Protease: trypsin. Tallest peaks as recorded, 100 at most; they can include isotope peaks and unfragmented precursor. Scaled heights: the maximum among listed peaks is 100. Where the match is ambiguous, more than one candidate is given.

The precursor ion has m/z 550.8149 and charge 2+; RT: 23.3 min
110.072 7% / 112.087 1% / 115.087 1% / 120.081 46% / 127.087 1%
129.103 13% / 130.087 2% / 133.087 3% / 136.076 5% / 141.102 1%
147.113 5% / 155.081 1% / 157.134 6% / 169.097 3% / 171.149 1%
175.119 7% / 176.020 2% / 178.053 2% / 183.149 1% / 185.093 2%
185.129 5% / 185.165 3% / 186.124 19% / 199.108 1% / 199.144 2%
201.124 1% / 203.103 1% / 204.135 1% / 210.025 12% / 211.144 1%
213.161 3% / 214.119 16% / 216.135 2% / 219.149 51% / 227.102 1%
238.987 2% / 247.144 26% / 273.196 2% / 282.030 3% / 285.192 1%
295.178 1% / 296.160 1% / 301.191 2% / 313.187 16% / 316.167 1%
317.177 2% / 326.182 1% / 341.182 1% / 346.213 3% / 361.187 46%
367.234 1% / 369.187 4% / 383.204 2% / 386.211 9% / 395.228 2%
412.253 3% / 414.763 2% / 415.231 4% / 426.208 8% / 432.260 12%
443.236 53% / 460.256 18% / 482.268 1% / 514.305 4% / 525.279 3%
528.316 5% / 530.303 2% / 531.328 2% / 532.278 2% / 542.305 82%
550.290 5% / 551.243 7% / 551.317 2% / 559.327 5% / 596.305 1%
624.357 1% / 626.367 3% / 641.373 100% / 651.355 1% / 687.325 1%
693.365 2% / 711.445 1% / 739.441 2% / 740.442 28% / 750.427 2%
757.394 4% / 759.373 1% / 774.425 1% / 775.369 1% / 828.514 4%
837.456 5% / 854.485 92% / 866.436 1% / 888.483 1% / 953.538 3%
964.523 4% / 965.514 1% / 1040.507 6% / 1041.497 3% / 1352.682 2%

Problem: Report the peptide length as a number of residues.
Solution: Length: 11 residues.

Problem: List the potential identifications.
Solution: FVNVVVGPGGR (prob. 99%)

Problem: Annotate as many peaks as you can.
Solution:
m/z 641.373: y7+
m/z 854.485: y9+
m/z 542.305: y6+
m/z 443.236: y5+
m/z 219.149: a2+
m/z 361.187: b3+
m/z 120.081: immonium F
m/z 740.442: y8+
m/z 247.144: b2+
m/z 186.124: internal-VN-CO
m/z 460.256: b4+
m/z 214.119: internal-VN
m/z 313.187: internal-VNV
m/z 432.260: a4+
m/z 386.211: y4+
m/z 426.208: y5-NH3+
m/z 175.119: y1+
m/z 559.327: b5+
m/z 837.456: y9-NH3+
m/z 369.187: y4-NH3+
m/z 412.253: internal-VNVV
m/z 525.279: y6-NH3+
m/z 531.328: a5+
m/z 199.144: internal-VV
m/z 112.087: immonium R-NH3
m/z 171.149: internal-VV-CO
m/z 127.087: internal-GP-CO
m/z 155.081: internal-GP

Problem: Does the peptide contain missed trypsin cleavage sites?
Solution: Count: 0.

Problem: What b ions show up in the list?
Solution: b2, b3, b4 and b5.

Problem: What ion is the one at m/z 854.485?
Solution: m/z 854.485 corresponds to y9+, i.e. the last 9 residues (NVVVGPGGR), charge 1+.

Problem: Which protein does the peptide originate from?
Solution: 40S ribosomal protein S30 (ACA1_364420, L8GLG4), residues 45 to 55.